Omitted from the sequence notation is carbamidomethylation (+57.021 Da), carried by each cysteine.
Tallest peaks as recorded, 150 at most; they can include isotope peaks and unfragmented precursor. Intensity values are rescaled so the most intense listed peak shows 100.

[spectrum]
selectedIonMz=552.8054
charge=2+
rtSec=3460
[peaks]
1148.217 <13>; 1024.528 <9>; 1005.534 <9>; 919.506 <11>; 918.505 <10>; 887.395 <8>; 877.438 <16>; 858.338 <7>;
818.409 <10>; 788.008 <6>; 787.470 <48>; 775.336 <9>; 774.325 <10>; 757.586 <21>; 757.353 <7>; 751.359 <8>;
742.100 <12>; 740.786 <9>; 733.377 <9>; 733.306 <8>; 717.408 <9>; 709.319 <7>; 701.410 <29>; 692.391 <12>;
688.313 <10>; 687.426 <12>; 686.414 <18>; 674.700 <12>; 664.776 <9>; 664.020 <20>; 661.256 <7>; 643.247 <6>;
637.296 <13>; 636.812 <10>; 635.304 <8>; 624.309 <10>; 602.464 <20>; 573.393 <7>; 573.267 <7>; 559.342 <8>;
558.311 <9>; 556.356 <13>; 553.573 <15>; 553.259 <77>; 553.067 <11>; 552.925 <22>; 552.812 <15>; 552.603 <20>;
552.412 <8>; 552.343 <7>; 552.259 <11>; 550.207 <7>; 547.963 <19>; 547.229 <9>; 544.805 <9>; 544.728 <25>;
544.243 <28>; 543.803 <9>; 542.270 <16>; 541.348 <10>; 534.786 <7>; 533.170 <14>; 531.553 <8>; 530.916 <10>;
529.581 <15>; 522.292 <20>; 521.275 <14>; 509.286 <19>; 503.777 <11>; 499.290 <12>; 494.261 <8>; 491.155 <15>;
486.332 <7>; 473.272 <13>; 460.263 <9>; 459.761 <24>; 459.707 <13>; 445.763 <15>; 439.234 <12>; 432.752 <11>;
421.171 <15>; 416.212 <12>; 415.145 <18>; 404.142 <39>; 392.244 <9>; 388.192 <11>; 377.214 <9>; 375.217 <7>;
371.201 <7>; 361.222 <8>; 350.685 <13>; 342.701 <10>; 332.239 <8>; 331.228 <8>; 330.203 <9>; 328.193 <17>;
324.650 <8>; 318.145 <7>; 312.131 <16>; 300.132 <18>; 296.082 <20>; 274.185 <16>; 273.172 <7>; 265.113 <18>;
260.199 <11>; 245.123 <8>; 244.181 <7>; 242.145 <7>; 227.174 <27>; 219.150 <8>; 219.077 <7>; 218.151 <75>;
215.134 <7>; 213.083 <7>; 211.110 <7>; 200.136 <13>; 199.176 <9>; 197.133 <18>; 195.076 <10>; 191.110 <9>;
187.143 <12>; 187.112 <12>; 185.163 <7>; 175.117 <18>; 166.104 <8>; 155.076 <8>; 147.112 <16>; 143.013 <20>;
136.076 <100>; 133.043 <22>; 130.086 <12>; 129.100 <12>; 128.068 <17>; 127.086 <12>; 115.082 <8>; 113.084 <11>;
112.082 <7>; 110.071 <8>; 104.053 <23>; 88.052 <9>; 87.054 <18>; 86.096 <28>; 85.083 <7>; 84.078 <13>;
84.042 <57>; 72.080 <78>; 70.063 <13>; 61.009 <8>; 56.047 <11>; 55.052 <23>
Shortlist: {"VSMTAELVVR": "99%"}
Calculated mass: 1103.6009 Da
Mass error: -4.2 ppm
Matched intensity: 18%
Taxon: Haloferax mediterranei
Neutral mass: 1103.596 Da
Order not shown by the fragments: A5-E6, L7-V8
Ions assigned:
72.080,imm V
84.042,imm E-H2O
86.096,imm L/I
104.053,imm M
175.117,y1
274.185,y2
300.132,b3-H2O
318.145,b3
459.761,y8^2
460.263,y8^2 iso1
486.332,y4
494.261,y9-H2O^2
543.803,prec-H2O^2
686.414,y6
787.470,y7
918.505,y8
919.506,y8 iso1
1005.534,y9

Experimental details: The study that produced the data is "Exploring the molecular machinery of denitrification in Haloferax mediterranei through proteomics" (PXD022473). Sampled organism(s): Haloferax mediterranei ATCC 33500. The study characterises the membrane proteome of the haloarchaeon Haloferax mediterranei grown anaerobically with nitrate (denitrifying conditions). Membranes were solubilised with Triton X-100 into micelles, which were enriched for denitrification enzymes by two anion-exchange chromatography steps, and the crude extract and eluates were analysed by LC-MS/MS. Experimental condition: strain: R-4 (ATCC 33500); material: membrane fraction (detergent micelles); genotype: wild type; treatment: anaerobic with 50 mM nitrate (denitrifying); time: 6 days anaerobic incubation; medium: 20% salt water with 0.5% yeast extract; extract: Triton X-100 solubilised membrane proteins; method: reversed-phase peptide LC, positive ESI QTOF, Auto MS/MS. The peptides come from proteins digested with trypsin. Tandem mass spectra were obtained by CID.